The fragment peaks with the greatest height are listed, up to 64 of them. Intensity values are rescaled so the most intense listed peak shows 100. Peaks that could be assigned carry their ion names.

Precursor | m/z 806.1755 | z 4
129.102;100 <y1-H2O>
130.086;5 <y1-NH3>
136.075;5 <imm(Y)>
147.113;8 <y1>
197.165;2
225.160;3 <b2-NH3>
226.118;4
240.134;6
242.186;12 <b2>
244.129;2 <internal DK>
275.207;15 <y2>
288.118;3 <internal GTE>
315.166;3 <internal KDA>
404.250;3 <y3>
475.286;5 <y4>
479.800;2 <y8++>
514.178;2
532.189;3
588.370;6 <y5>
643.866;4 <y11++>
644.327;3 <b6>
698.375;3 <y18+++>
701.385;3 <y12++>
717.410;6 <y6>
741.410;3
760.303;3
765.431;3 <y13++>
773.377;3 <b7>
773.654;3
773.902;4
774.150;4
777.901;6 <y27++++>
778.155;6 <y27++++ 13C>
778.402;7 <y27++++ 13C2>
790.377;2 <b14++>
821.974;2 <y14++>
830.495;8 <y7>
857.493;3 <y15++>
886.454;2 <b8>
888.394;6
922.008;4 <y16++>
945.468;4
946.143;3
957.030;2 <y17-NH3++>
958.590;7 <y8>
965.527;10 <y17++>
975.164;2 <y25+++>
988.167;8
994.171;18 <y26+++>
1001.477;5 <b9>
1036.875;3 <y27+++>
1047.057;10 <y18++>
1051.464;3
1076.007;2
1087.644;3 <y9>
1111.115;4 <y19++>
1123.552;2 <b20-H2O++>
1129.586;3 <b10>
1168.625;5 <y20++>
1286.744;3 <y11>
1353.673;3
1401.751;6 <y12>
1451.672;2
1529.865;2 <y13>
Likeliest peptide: LKGTEDELDKYSEALKDAQEKLELAEKK [very high]
Modified residues: none | Formula: C140H233N35O51 | Theoretical neutral mass: 3220.6715 Da | Matched intensity: 83% | Residues the ladder does not order: T4-D6, A18-Q19

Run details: Sample origin: Homo sapiens. Conditions of this sample: clinical group: histologically normal; time: fetal; material: heart; extract: basic reversed-phase peptide fractionation; method: basic reversed-phase fractionation, LTQ Orbitrap Elite; fraction: 02. Proteolytic enzyme: trypsin. Peptide fragmentation: HCD.